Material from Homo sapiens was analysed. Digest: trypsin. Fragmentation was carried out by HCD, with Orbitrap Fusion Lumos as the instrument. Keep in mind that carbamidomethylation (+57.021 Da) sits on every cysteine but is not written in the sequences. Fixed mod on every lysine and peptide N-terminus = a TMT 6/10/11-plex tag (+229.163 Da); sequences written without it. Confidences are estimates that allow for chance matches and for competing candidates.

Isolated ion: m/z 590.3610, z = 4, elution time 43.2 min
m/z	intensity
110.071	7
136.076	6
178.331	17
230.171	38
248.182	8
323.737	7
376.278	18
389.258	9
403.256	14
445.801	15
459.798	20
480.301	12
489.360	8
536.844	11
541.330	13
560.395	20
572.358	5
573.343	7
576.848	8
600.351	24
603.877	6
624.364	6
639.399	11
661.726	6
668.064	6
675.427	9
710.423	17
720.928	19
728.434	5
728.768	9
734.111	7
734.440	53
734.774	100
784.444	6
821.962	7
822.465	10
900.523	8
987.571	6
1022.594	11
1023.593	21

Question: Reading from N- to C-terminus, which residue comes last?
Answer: That is lysine (K).

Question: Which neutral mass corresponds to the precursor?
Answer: With 1.00728 as the proton mass, (m/z − 1.00728) × 4 = 2357.415 Da.

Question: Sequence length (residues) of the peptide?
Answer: 13 amino acid residues.

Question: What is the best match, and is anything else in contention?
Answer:
1. SKMIYASSKDAIK - 0.99

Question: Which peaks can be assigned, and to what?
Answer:
136.076	Y immonium
230.171	cleaved tag
376.278	y1
403.256	b3^2
459.798	b4^2
489.360	y2
541.330	b5^2
560.395	y3
576.848	b6^2
600.351	b10^3
603.877	y7^2
639.399	y8^2
661.726	b12^3
675.427	y4
720.928	y9^2

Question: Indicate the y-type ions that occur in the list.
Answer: y1, y2, y3, y4, y7, y8 and y9.

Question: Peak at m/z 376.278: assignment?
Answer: m/z 376.278 is due to y1, that is, the last residue (K), charge 1+.